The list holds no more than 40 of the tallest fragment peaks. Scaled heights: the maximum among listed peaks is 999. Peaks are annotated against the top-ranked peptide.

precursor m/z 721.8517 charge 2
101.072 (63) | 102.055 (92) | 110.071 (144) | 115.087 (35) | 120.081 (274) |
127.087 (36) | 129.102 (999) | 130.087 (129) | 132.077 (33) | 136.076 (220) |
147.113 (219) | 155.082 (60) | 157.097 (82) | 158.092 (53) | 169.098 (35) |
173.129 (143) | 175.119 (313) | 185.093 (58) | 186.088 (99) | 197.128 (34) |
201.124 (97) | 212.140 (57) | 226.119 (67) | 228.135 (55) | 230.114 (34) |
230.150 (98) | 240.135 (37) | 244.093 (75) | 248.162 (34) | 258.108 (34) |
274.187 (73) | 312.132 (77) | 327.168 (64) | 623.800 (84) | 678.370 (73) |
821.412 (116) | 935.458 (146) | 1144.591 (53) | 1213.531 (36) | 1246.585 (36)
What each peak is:
y1 147.113
y2 248.162
y9 1213.531
b2 230.150
y1-H2O 129.102
y1-NH3 130.087
b2-H2O 212.140
imm. E 102.055
imm. F 120.081
Proposed sequence: TKEEVNEW[Dioxidation]FTK (35%)
Observed mass: 1441.689 Da

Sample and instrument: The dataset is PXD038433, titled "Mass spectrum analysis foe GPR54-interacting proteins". Species: Mus musculus. Sample conditions: strain: RAW264.7; material: macrophage cell line whole-cell lysate; time: 20 minutes; extract: anti-Gpr54 immunoprecipitation, on-bead tryptic digest. Protease used: trypsin. Acquired on Q Exactive with HCD.